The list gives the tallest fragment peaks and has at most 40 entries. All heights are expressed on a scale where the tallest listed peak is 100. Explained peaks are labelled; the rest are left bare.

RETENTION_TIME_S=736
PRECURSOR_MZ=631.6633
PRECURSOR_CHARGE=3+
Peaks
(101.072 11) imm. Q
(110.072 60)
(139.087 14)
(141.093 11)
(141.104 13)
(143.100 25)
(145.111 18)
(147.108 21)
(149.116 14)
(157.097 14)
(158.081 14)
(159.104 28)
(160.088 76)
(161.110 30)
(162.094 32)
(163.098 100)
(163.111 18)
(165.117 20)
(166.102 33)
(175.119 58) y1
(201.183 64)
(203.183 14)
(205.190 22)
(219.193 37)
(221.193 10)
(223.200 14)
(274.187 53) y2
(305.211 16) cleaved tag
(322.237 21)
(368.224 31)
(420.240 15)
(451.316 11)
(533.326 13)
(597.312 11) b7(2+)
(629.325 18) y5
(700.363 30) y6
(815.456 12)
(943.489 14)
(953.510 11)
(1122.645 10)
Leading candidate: (itraq8)-YRQPTQDAPEEVR - good, 90%
Modified residues: an iTRAQ 8-plex tag on the N-terminus
Formula: C74[13C]7H129N24[15N]O27
Precursor mass error: -0.8 ppm
Share of listed intensity explained: 19%
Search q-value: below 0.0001
Protein match: CWC15 spliceosome associated protein homolog (A0A3Q1EEM3)
Protein positions: 57-69
Organism: Acanthochromis polyacanthus
Observed mass: 1891.968 Da
Order not fixed by the main ion series: Y1-D7, P9-E11

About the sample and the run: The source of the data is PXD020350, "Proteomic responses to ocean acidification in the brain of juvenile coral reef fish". The sample was sourced from Acanthochromis polyacanthus. The study examines how elevated CO2 (short-term, long-term developmental and inter-generational exposure) affects the brain proteome of 5-week-old juvenile spiny damselfish whose parents were either behaviourally sensitive or tolerant to elevated CO2. Pools of three brains per treatment and parental phenotype were labelled with iTRAQ 8-plex, giving two experiments (two family lines) each mixing four CO2 treatments for two parental phenotypes. Conditions of this sample: material: whole brain; time: juvenile, 5 weeks old; extract: protein, tryptic peptides, SCX fractionated; mixed channels: control and elevated CO2 (short-term, long-term, inter-generational) for sensitive and tolerant parental phenotypes. Protease: trypsin. Analysis was carried out on Q Exactive HF.